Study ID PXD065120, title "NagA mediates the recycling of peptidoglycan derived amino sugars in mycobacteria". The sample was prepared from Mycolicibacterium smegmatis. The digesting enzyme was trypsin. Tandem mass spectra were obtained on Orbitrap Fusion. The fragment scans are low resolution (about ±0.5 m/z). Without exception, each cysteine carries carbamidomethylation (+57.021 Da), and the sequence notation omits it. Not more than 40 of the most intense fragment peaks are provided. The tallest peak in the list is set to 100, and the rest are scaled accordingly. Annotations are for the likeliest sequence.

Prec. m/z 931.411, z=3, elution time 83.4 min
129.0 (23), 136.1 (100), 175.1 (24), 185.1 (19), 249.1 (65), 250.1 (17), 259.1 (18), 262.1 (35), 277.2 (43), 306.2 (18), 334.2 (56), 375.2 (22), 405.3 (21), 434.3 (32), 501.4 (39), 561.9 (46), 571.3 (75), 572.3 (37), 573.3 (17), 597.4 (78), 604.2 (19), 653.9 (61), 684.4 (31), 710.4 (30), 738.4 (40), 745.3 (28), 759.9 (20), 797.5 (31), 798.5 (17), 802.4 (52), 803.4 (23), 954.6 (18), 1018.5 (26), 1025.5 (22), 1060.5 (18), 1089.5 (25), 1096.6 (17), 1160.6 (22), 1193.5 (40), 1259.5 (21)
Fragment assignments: y1 +R = 175.1; y2 +M = 306.2; y3 +Q = 434.3; y4 +H = 571.3; y5 +I = 684.4; y6 +L = 797.5; b2 +LY = 277.2; b3 +G = 334.2; b2-H2O = 259.1; a2 = 249.1; a4 = 405.3; Y immonium = 136.1; y4 iso1 = 572.3; y6 iso1 = 798.5
Suggested sequence: LYGVEESAYSNEDEM(ox)FDLIHQMR
ID confidence: 0.90
Calculated mass: 2791.2105 Da | Share of listed intensity explained: 42% | Bond coverage: 8 of 22 | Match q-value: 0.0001 | Order taken from the database: L1-Y2, V4-D17